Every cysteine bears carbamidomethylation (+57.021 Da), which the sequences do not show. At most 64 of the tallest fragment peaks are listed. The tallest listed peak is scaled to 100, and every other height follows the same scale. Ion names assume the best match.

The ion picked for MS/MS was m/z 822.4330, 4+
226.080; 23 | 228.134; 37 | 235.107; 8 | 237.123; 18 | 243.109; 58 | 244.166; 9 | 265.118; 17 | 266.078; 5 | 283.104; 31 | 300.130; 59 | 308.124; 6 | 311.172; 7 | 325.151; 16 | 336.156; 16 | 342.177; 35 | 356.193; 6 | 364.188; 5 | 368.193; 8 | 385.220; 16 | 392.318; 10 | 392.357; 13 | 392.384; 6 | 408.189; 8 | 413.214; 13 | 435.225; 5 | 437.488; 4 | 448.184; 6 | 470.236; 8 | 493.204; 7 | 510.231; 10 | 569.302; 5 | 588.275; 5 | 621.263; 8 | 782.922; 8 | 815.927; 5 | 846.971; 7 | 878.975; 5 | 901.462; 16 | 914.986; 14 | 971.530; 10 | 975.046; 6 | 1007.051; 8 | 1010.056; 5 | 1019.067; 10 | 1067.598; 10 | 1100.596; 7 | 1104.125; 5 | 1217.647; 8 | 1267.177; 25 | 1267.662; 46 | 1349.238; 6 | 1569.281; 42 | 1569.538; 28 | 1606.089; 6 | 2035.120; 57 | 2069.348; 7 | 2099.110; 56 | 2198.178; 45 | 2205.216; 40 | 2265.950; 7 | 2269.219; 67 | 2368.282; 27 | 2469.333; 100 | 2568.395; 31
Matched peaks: b3-NH3 283.104, b3 300.130, internal TYA 336.156, internal NLN 342.177, internal QNL 356.193, internal VTY 364.188, a4 385.220, b4 413.214, internal VTYA 435.225, internal QNLN 470.236, b5-NH3 510.231, y14-CH4SO++ 846.971, y14++ 878.975, y22++ 1267.177, y18-CH4SO 2035.120, y18 2099.110, y19 2198.178, y20-CH4SO 2205.216, y20 2269.219, y21-CH4SO 2368.282, y22-CH4SO 2469.333, y23-CH4SO 2568.395
Rank 1: GQNLNQVTYAVSALAKSLYNRM[Oxidation]FGWLVAR (90%)
Molecular formula: C148H232N42O41S; Mass error: -1.6 ppm; Intensity explained: 55%; Neutral mass: 3285.703 Da

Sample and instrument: The sample was sourced from Schistosoma mansoni. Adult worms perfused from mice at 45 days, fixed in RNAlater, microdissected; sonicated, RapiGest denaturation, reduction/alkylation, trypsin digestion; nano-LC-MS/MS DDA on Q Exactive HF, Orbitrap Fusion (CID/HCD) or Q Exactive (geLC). The sample: material: esophageal fragment; time: adult, 45 days after mouse infection. The enzyme used for digestion was trypsin.